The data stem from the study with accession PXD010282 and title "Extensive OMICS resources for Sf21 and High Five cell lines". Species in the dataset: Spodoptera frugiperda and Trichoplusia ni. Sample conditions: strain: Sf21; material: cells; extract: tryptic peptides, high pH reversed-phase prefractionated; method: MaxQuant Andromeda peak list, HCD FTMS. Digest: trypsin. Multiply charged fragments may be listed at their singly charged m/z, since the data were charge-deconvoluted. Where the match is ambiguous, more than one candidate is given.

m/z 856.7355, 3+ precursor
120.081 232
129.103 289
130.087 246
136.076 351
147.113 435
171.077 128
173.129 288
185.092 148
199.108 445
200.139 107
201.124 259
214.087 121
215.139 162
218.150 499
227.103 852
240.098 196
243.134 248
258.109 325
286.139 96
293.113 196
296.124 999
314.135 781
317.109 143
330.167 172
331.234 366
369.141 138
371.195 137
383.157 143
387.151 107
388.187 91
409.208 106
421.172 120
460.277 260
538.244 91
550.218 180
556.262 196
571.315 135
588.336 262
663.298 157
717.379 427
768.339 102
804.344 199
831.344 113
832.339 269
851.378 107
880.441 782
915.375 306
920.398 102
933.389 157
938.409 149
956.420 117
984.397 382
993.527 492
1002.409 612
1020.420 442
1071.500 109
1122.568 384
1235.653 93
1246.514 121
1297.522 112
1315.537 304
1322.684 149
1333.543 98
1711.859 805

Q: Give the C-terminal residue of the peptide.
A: K (lysine).

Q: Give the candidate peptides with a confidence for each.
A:
- FM[Oxidation]THGNGATSPESLELYEQELAK	firm

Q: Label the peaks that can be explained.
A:
147.113 → y1
218.150 → y2
331.234 → y3
460.277 → y4
588.336 → y5
717.379 → y6
880.441 → y7
993.527 → y8
1122.568 → y9
1235.653 → y10
1322.684 → y11
832.339 → b8
933.389 → b9
1020.420 → b10
1246.514 → b12
1333.543 → b13
129.103 → y1-H2O
130.087 → y1-NH3
200.139 → y2-H2O
201.124 → y2-NH3
258.109 → b4-H2O++
768.339 → b8-CH4SO
915.375 → b9-H2O
956.420 → b10-CH4SO
1002.409 → b10-H2O
1315.537 → b13-H2O
804.344 → a8
185.092 → int SP
199.108 → int PE-CO
215.139 → int LE-CO
227.103 → int PE
243.134 → int LE
286.139 → int TSP
293.113 → int YE
296.124 → int SPE-H2O
314.135 → int SPE
330.167 → int ESL
369.141 → int EQE-H2O
371.195 → int QEL
387.151 → int EQE
421.172 → int YEQ
550.218 → int YEQE
556.262 → int PESLE
120.081 → imm. F
136.076 → imm. Y